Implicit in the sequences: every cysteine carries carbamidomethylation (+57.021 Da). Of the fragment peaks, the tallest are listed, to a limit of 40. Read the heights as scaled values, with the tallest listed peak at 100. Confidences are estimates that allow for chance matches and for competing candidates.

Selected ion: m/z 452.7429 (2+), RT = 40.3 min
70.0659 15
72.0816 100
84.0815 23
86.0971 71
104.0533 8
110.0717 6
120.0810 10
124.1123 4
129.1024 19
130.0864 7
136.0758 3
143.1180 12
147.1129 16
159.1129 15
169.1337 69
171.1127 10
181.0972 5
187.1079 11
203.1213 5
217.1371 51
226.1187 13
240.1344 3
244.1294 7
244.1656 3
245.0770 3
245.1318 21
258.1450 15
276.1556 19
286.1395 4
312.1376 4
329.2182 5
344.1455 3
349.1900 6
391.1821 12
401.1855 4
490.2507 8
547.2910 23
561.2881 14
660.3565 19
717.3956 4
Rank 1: LMVAVDEK (confidence 0.99)
Molecular formula: C39H69N9O13S; Monoisotopic mass: 903.4736 Da; Explained intensity: 67%; Bond coverage: 6 of 7; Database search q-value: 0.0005; Precursor neutral mass: 903.471 Da; Order taken from the database: L1-M2
Peak annotations:
- imm(V), 72.0816
- imm(L/I), 86.0971
- a2+, 217.1371
- imm(K-NH3), 84.0815
- b2+, 245.1318
- y6+, 660.3565
- y1-H2O+, 129.1024
- y2+, 276.1556
- y1+, 147.1129
- y2-H2O+, 258.1450
- y5+, 561.2881
- y3+, 391.1821
- internal-VA-CO, 143.1180
- internal-VA, 171.1127
- y4+, 490.2507
- imm(M), 104.0533
- y1-NH3+, 130.0864
- internal-AVD, 286.1395
- internal-DE, 245.0770
- internal-VDE, 344.1455

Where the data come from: The sample was prepared from Dicentrarchus labrax. For digestion, trypsin was used. Measured on Q Exactive.